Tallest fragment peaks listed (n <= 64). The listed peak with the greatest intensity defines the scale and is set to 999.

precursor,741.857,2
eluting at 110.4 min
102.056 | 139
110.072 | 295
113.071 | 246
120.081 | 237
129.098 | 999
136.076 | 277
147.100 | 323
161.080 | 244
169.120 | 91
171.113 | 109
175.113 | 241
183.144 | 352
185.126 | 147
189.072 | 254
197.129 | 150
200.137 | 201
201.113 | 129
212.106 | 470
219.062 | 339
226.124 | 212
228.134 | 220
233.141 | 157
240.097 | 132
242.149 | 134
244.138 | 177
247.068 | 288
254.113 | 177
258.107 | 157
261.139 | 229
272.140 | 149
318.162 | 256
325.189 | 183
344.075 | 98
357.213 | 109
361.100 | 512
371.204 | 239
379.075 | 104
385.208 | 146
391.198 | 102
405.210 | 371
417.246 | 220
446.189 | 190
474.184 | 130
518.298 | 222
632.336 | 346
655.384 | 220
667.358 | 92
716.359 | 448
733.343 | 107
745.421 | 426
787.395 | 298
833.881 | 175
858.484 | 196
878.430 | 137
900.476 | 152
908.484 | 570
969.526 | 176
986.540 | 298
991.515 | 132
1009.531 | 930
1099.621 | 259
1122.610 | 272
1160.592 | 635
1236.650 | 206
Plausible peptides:
1. C(+45.99)PNLTYLNLSGNK, probability 99%
Modified residues: methylthio (MMTS) blocking on C1
Formula: C63H103N17O20S2
Calculated mass: 1481.7007 Da
Explained intensity: 34%
Residues whose order the peaks leave open: S10-K13
Interpreted peaks:
102.056 | 139 "?"
110.072 | 295 "?"
113.071 | 246 "?"
120.081 | 237 "?"
129.098 | 999 "?"
136.076 | 277 "imm Y"
147.100 | 323 "?"
161.080 | 244 "?"
169.120 | 91 "?"
171.113 | 109 "?"
175.113 | 241 "?"
183.144 | 352 "?"
185.126 | 147 "?"
189.072 | 254 "?"
197.129 | 150 "?"
200.137 | 201 "?"
201.113 | 129 "?"
212.106 | 470 "?"
219.062 | 339 "a2"
226.124 | 212 "?"
228.134 | 220 "?"
233.141 | 157 "?"
240.097 | 132 "?"
242.149 | 134 "?"
244.138 | 177 "?"
247.068 | 288 "?"
254.113 | 177 "?"
258.107 | 157 "?"
261.139 | 229 "?"
272.140 | 149 "?"
318.162 | 256 "?"
325.189 | 183 "internal-PNL"
344.075 | 98 "b3-NH3"
357.213 | 109 "?"
361.100 | 512 "b3"
371.204 | 239 "?"
379.075 | 104 "?"
385.208 | 146 "?"
391.198 | 102 "internal-YLN"
405.210 | 371 "y4"
417.246 | 220 "?"
446.189 | 190 "a4"
474.184 | 130 "b4"
518.298 | 222 "y5"
632.336 | 346 "y6"
655.384 | 220 "?"
667.358 | 92 "y12++"
716.359 | 448 "?"
733.343 | 107 "precursor-NH3++"
745.421 | 426 "y7"
787.395 | 298 "?"
833.881 | 175 "?"
858.484 | 196 "?"
878.430 | 137 "?"
900.476 | 152 "?"
908.484 | 570 "y8"
969.526 | 176 "?"
986.540 | 298 "?"
991.515 | 132 "y9-H2O"
1009.531 | 930 "y9"
1099.621 | 259 "?"
1122.610 | 272 "y10"
1160.592 | 635 "?"
1236.650 | 206 "y11"
Further peaks fit a co-eluting peptide: SSPLIQFNLLHSK/2 at m/z 742.42, with y3 371.204, b4 385.208, y7 858.484, y8 986.540, y9 1099.621

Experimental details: Sample source (organism): Gallus gallus. Experimental condition: strain: specific-pathogen-free White Leghorn; material: spleen; time: 4 days post-infection. Peptides were generated by digestion with trypsin. The spectra were recorded on Q Exactive.